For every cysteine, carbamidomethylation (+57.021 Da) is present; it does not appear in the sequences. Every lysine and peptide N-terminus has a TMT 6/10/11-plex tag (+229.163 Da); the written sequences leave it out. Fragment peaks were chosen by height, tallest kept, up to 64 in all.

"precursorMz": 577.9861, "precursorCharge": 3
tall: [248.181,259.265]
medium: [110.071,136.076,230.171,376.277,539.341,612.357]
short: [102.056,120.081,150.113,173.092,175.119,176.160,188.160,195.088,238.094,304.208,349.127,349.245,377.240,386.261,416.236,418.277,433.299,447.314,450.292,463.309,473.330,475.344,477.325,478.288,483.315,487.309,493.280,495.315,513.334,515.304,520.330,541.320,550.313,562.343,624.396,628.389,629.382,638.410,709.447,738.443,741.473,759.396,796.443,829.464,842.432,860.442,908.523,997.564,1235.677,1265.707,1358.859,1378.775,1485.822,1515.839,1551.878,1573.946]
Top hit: PVDAM[Oxidation]TYAVYK
Chance of being right: 99%
Also possible: nothing close
Chemical formula: C74[13C]8H128N14[15N]2O22S; Precursor mass error: +2.6 ppm; Explained intensity: 31%; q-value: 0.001; From protein: Malate dehydrogenase (mdh, P49814); Cleavage: one end was not made by the enzyme
Fragment assignments: whole tag 230.171 | y1 376.277 | imm. Y 136.076 | y2 539.341 | b4 612.357 | b3 541.320 | y3 638.410 | y4 709.447 | b6 860.442 | b6-H2O 842.432 | b5 759.396 | b6-CH4SO 796.443

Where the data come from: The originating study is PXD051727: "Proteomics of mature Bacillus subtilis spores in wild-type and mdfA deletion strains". This one is from Bacillus subtilis PY79. Peptides were generated by digestion with trypsin. Note that the instrument was Orbitrap Fusion.